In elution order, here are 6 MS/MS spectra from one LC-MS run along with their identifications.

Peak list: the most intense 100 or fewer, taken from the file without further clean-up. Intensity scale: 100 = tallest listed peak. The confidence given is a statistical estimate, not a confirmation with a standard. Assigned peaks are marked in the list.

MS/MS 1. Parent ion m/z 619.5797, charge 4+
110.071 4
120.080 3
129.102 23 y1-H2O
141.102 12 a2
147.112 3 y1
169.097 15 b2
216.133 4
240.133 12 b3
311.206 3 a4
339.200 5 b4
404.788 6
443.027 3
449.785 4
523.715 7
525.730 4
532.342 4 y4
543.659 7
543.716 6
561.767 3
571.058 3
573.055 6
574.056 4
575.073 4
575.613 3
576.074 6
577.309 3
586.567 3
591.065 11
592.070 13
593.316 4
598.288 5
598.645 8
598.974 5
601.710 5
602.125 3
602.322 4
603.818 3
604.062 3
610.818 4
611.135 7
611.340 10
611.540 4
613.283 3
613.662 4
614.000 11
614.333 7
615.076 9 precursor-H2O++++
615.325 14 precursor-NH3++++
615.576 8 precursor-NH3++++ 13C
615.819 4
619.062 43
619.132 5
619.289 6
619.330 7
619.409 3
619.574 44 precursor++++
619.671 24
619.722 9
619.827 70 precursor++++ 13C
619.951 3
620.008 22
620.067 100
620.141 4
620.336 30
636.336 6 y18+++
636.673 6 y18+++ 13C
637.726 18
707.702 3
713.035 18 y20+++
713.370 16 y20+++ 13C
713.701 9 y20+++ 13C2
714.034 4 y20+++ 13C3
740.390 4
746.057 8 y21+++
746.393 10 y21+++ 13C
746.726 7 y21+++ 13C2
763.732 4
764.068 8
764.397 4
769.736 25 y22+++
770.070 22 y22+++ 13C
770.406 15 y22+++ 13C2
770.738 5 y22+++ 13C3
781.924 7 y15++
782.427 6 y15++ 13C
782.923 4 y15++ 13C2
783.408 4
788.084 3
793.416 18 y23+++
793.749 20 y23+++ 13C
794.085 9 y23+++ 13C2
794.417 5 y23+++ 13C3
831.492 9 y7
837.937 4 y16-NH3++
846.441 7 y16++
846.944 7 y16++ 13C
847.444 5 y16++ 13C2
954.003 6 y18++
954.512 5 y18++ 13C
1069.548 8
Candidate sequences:
1) PAAVTESKEGTEASASKGLEKKEK: near certain, 99%
Theoretical neutral mass: 2474.2864 Da
Protein: Signal peptide peptidase (HM13, Q8TCT9)
Residues the ladder does not order: T5-E6, S7-K8, G10-K17, G18-E20, K21-E23

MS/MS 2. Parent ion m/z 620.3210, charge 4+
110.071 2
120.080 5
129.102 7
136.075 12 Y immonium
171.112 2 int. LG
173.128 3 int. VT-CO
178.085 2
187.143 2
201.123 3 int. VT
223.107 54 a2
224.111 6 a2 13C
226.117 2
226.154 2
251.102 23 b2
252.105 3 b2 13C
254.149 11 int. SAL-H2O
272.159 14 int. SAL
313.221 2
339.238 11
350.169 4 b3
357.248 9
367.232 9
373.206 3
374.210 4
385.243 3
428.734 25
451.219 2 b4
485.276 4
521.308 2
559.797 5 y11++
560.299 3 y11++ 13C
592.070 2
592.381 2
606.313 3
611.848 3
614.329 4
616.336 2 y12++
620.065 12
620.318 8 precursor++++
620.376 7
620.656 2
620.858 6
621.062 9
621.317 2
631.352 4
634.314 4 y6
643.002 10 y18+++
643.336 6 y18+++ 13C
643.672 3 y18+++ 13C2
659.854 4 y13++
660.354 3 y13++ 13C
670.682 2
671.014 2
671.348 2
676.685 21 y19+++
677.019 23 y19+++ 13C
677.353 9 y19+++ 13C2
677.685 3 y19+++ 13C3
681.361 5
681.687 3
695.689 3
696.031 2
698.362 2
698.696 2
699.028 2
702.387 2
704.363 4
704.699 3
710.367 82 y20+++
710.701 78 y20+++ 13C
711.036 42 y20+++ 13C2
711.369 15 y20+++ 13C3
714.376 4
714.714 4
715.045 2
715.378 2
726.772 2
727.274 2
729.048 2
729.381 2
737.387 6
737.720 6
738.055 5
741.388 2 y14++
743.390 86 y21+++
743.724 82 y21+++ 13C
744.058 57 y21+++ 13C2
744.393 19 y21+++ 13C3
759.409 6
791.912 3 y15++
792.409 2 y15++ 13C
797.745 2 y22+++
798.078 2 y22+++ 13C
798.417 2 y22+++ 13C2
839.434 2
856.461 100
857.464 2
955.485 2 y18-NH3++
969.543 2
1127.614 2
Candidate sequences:
1) SYVTTSTRTYSLGSALRPSTSRS: near certain, 99%
Theoretical neutral mass: 2477.2510 Da
Protein: Vimentin (VIM, P08670)
Residues the ladder does not order: S6-R8, G13-R17, P18-S23

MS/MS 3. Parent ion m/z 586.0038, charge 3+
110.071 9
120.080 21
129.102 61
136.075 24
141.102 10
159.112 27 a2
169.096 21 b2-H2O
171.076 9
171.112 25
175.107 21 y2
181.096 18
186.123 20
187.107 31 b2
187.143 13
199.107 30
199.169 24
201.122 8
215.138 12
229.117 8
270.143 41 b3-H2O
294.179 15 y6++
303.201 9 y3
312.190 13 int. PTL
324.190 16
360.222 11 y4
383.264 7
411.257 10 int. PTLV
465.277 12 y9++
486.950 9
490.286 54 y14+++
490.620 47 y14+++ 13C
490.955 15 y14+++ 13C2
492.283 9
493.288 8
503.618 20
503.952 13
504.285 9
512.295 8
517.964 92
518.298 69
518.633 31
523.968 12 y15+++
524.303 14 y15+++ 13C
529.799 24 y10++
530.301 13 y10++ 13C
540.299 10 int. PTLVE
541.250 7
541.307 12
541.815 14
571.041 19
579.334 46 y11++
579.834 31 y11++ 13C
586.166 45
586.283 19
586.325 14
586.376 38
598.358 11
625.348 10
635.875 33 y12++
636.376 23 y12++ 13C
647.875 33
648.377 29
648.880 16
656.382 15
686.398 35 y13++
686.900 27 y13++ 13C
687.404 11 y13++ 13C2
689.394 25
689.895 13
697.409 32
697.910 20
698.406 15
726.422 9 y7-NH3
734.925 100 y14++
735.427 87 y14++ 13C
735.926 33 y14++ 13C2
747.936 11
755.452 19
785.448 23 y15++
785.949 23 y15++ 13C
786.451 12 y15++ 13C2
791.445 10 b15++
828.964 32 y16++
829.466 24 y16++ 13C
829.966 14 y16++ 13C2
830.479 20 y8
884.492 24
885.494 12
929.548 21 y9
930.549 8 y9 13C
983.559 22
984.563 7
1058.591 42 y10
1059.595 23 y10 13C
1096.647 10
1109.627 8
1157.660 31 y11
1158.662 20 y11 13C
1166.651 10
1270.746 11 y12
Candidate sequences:
1) VSTPTLVEVSRNLGKVG: near certain, 99%
Theoretical neutral mass: 1754.9890 Da
Protein: Albumin (ALB, P02768)
Residues the ladder does not order: S10-R11, N12-L13, V16-G17

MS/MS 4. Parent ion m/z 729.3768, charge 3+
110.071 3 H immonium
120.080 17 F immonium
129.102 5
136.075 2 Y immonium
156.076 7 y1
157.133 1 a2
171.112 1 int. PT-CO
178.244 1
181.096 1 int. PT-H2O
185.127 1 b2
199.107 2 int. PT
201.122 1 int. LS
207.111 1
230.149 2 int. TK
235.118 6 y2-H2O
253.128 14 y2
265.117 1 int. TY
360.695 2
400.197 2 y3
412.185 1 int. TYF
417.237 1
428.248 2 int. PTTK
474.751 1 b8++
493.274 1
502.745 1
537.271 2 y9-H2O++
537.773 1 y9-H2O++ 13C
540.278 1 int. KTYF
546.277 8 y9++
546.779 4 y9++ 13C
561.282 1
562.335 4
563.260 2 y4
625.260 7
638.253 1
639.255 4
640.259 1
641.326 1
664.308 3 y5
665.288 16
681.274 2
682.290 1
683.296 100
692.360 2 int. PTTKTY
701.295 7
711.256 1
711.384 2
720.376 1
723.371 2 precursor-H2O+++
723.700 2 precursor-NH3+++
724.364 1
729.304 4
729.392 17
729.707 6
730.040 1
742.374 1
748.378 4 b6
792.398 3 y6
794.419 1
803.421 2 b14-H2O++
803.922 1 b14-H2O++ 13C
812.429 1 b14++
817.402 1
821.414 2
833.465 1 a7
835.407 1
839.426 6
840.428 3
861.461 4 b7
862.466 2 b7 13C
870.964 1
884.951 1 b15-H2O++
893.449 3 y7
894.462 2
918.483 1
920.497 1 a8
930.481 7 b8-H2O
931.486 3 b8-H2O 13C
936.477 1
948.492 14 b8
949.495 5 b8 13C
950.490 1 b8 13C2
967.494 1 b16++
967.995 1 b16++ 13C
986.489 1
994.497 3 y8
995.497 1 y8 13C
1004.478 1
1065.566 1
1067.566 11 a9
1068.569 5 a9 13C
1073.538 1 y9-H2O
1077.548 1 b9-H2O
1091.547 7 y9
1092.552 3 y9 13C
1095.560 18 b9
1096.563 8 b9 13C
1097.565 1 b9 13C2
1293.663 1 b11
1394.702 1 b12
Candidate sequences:
1) ALERMFLSFPTTKTYFPH: near certain, 99%
Theoretical neutral mass: 2185.1030 Da
Residues the ladder does not order: A1-L2, E3-F6

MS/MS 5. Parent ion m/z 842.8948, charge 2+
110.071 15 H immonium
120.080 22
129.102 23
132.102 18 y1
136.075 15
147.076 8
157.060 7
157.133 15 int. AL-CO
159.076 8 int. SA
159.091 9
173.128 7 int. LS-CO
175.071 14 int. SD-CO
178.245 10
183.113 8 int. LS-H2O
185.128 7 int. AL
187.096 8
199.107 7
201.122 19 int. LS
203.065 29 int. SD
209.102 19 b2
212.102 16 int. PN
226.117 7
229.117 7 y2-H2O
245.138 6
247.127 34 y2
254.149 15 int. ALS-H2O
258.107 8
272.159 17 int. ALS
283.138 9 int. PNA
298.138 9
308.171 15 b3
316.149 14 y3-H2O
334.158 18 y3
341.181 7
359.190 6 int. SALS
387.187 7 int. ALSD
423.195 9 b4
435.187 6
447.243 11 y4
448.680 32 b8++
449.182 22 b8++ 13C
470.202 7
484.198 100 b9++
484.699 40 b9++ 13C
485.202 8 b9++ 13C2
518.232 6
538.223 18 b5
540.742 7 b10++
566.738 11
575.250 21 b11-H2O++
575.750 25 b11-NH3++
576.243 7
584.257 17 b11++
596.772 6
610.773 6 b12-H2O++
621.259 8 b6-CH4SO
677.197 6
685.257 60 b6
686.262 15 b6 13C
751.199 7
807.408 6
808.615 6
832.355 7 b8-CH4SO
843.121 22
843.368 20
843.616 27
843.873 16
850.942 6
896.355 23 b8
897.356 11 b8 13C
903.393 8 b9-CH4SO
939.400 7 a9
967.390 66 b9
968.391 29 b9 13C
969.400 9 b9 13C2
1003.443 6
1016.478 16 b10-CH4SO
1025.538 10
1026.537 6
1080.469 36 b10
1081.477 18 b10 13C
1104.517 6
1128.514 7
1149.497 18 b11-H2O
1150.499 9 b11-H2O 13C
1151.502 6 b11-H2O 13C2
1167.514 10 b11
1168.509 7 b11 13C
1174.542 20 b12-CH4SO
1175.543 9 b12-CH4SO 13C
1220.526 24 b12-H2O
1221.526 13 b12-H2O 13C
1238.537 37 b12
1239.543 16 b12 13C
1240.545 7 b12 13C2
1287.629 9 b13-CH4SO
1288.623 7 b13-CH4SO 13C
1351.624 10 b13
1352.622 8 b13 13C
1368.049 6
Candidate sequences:
1) AHVDDM(+15.99)PNALSALSDL: near certain, 99%
Theoretical neutral mass: 1683.7774 Da
Protein: Hemoglobin subunit alpha (HBA1, P69905)
Residues the ladder does not order: A1-H2, P7-N8

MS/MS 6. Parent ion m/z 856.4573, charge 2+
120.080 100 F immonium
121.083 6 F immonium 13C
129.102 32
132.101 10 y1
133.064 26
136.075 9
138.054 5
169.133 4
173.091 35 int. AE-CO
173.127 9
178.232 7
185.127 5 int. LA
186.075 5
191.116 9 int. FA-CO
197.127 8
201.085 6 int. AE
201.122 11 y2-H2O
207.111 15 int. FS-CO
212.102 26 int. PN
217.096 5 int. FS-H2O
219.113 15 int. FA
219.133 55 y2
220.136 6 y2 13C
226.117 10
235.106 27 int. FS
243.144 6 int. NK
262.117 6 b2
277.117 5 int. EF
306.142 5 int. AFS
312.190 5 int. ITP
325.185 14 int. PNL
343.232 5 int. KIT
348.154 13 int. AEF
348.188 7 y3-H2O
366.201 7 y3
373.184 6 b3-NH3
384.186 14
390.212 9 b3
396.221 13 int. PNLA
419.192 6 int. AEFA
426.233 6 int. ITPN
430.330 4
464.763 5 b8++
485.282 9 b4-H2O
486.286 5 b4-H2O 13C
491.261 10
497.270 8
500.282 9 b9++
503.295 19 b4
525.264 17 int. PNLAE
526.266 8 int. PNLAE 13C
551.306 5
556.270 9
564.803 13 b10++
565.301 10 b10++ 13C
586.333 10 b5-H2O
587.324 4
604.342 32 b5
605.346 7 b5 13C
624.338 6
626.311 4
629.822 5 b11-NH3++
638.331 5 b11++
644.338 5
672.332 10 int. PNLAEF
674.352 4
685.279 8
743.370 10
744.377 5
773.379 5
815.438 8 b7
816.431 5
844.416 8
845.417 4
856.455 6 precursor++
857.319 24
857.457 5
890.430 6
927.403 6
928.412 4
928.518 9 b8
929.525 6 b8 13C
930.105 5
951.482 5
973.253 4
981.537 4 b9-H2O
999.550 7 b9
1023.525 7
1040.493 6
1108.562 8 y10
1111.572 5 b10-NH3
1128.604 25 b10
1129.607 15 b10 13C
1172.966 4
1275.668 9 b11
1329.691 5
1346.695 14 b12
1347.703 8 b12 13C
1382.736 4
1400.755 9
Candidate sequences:
1) FNKITPNLAEFAFSL: near certain, 99%
Theoretical neutral mass: 1710.8981 Da
Protein: Alpha-1-antitrypsin (SERPINA1, P01009)
Residues the ladder does not order: F1-N2, P6-N7

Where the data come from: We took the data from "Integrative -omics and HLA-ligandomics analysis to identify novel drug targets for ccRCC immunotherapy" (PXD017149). Material from Homo sapiens was analysed. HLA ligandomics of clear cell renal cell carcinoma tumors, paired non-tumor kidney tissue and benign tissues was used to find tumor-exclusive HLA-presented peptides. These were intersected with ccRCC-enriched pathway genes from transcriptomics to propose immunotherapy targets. The sample: material: tumor tissue; clinical group: clear cell renal cell carcinoma; extract: HLA class II peptides (Tü39 and L243 immunoprecipitation). The samples were not digested with a protease. Fragment spectra were generated by HCD and measured on LTQ Orbitrap.